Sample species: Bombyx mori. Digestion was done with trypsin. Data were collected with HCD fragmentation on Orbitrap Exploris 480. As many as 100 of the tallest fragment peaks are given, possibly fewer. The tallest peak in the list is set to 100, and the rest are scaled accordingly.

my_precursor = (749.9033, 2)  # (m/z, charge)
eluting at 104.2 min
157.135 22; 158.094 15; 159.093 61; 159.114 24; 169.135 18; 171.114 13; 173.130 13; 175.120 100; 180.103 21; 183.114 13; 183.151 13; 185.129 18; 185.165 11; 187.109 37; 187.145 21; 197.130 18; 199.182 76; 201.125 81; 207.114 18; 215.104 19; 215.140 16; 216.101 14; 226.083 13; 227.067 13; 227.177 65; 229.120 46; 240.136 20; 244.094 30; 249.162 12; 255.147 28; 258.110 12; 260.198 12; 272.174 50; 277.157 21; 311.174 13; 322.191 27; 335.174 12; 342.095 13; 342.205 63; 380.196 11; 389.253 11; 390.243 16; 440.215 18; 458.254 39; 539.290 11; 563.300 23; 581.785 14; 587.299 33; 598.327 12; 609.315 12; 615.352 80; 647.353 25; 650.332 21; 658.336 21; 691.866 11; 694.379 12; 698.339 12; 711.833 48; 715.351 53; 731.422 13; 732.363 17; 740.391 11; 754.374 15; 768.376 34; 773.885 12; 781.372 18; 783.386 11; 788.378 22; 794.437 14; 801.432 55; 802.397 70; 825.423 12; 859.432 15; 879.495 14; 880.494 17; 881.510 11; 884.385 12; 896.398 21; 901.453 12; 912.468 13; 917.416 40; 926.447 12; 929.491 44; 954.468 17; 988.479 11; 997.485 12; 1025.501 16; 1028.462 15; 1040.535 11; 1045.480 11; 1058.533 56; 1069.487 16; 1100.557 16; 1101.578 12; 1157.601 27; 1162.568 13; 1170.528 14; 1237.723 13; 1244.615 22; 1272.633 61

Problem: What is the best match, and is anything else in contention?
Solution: LLDVEQWPETLR
P(correct): 99%

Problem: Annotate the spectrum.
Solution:
175.120	y1
615.352	y5
199.182	a2
227.177	b2
342.205	b3
159.093	imm. W
1272.633	y10
1058.533	y8
801.432	y6
929.491	y7
1157.601	y9
158.094	y1-NH3
912.468	y7-NH3
598.327	y5-NH3
389.253	y3